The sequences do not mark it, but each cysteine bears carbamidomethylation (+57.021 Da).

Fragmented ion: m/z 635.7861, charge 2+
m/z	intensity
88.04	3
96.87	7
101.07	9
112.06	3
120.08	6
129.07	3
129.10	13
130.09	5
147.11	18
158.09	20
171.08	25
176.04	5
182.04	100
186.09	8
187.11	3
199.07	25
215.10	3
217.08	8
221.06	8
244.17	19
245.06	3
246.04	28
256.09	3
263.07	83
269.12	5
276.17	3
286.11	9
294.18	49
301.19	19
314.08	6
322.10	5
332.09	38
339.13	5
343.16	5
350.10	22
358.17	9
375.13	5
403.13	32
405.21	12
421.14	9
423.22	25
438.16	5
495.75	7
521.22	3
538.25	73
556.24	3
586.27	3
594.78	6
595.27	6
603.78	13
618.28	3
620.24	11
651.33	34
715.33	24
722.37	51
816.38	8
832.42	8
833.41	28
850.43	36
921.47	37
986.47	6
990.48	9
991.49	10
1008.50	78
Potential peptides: {"DM[Oxidation]SAQALN[Deamidated]EFK": 0.99}
Mods: oxidation on M2 and deamidation on N8; Molecular formula: C53H83N13O21S; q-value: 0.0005; Measured neutral mass: 1269.558 Da; Order taken from the database: D1-M2
Fragment ions: a1 = 88.04, Imm-Q = 101.07, Imm-F = 120.08, y1-H2O = 129.10, y1-NH3 = 130.09, y1 = 147.11, b2-CH4SO = 199.07, b2-H2O = 245.06, b2 = 263.07, y2-H2O = 276.17, b3-CH4SO = 286.11, y2 = 294.18, a3 = 322.10, b3-H2O = 332.09, b3 = 350.10, internal SAQA = 358.17, b4-H2O = 403.13, y3-H2O = 405.21, b4 = 421.14, y3 = 423.22, y9-H2O^2+ = 495.75, y4-NH3 = 521.22, y4 = 538.25, b6-CH4SO = 556.24, precursor-CH4SO^2+ = 603.78, b6 = 620.24, y5 = 651.33, y6 = 722.37, y7-H2O = 832.42, y7-NH3 = 833.41, y7 = 850.43, y8 = 921.47, y9-H2O = 990.48, y9-H2O isotope = 991.49, y9 = 1008.50

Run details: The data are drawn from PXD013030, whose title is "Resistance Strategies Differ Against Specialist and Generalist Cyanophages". The study examines how naturally resistant marine Synechococcus cyanobacteria resist infection by specialist and generalist cyanophages, and whether resistance acts outside the cell (blocking entry) or inside it (arrest during infection). Proteomics was run on cyanobacterial cultures infected with cyanophages, plus an uninfected culture. The sample: organism: Synechococcus; treatment: cyanophage infection. Digest: trypsin. Measured on Q Exactive (HCD).